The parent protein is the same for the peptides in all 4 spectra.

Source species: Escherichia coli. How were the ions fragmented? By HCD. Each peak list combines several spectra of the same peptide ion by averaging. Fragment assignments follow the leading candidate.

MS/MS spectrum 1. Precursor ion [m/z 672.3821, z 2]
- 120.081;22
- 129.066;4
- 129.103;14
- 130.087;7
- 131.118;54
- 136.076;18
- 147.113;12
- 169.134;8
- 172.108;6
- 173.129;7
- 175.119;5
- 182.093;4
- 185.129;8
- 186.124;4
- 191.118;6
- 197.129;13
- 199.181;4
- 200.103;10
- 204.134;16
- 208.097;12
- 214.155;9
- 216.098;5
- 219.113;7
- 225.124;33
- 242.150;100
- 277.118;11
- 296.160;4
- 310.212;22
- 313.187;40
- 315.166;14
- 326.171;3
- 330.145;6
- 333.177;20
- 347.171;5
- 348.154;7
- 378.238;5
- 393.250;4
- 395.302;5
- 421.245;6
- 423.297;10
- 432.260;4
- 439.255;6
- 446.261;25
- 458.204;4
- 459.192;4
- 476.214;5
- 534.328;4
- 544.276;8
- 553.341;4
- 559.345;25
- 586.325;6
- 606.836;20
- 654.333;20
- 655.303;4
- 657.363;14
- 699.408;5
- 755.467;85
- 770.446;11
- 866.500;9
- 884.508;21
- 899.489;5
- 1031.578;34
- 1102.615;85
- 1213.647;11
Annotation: 120.081 [imm(F)], 129.103 [y(1)-H2O+], 130.087 [y(1)-NH3+], 147.113 [y(1)+], 169.134 [int(PV-CO)], 172.108 [int(QA-CO)], 186.124 [y(2)-H2O+], 191.118 [int(AF-CO)], 197.129 [int(PV)], 200.103 [int(QA)], 204.134 [y(2)+], 214.155 [a(2)+], 219.113 [int(AF)], 225.124 [b(2)-NH3+], 242.150 [b(2)+], 277.118 [int(FE)], 296.160 [b(3)-NH3+], 310.212 [int(PVL)], 313.187 [b(3)+], 315.166 [y(3)-H2O+], 326.171 [int(EPV)], 330.145 [int(AFE-H2O)], 333.177 [y(3)+], 347.171 [int(QAF)], 348.154 [int(AFE)], 378.238 [y(7)++], 423.297 [int(PVLI)], 439.255 [int(EPVL)], 446.261 [y(4)+], 476.214 [int(QAFE)], 559.345 [y(5)+], 606.836 [y(11)-H2O++], 755.467 [y(7)+], 866.500 [y(8)-H2O+], 884.508 [y(8)+], 1031.578 [y(9)+], 1102.615 [y(10)+], 1213.647 [y(11)-NH3+]
Hits:
1) IQAFEPVLIEGK - 99%

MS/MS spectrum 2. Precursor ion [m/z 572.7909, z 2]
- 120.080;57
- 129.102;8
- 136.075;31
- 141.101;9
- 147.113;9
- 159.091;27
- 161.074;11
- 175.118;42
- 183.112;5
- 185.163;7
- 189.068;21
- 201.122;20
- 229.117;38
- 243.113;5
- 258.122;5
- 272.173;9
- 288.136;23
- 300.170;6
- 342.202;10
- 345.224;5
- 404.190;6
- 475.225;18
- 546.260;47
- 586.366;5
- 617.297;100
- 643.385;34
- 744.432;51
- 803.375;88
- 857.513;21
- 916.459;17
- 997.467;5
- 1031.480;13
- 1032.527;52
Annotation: 159.091 [imm(W)], 175.118 [y(1)+], 201.122 [a(2)+], 229.117 [b(2)+], 258.122 [int(WA)], 272.173 [int(IW-CO)], 300.170 [int(IW)], 342.202 [b(3)+], 404.190 [y(3)+], 475.225 [y(4)+], 546.260 [y(5)+], 617.297 [y(6)+], 803.375 [y(7)+], 916.459 [y(8)+], 1031.480 [y(9)+]
Hits:
1) IDIWAAANDR - 99%

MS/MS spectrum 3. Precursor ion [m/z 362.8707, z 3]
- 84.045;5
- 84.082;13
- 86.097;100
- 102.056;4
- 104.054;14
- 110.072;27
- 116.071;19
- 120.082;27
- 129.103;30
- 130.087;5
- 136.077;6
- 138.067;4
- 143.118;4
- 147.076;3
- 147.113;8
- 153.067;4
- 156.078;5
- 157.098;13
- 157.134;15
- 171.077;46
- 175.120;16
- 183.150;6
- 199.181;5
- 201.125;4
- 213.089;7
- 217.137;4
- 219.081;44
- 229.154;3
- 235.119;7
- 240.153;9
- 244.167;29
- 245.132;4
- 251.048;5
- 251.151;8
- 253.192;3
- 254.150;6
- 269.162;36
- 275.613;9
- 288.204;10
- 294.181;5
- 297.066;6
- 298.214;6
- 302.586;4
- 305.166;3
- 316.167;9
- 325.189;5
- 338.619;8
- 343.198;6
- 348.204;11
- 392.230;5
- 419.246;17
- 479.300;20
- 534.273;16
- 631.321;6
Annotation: 86.097 [imm(L/I)], 104.054 [imm(M)], 157.134 [a(2)+], 175.120 [y(1)+], 288.204 [y(2)+], 298.214 [b(3)+], 316.167 [y(5)++], 343.198 [int(ALAS)], 419.246 [y(3)+], 534.273 [y(4)+], 631.321 [y(5)+]
Hits:
1) IALASPDMIR - 99%

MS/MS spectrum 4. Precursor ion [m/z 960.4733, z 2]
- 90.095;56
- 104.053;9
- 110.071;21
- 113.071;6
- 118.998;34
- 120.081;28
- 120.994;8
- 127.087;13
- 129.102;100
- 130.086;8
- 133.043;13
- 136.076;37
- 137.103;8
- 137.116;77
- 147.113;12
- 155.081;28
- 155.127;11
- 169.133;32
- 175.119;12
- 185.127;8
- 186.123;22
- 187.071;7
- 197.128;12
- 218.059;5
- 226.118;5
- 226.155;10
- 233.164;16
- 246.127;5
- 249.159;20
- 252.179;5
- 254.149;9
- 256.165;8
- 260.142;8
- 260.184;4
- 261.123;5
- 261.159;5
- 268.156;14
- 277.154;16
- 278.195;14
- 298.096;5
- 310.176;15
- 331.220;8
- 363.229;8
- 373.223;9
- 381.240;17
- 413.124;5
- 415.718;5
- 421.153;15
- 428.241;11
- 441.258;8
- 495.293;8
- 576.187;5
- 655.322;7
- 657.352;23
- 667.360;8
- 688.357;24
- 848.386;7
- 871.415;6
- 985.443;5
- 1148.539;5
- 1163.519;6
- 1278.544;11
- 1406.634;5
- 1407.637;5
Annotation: 120.081 [imm(F)], 129.102 [y(1)-H2O+], 130.086 [y(1)-NH3+], 133.043 [imm(C(cam))], 136.076 [imm(Y)], 147.113 [y(1)+], 233.164 [a(2)+], 261.159 [b(2)+], 310.176 [y(2)+], 495.293 [y(4)+], 655.322 [y(5)+], 871.415 [y(7)+], 1163.519 [y(9)+], 1278.544 [y(10)+], 1406.634 [y(11)+], 1407.637 [b(12)-H2O+]
Hits:
1) IFGPVKDYECLC(cam)GKYK - 99%

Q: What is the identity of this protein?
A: DNA-directed RNA polymerase subunit beta' (rpoC, P0A8T7).

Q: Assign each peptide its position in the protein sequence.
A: IALASPDMIR (22-31), IFGPVKDYECLCGKYK (61-76), IQAFEPVLIEGK (434-445), IDIWAAANDR (683-692).

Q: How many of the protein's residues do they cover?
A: Coverage: 48 of 1407 residues, 3%.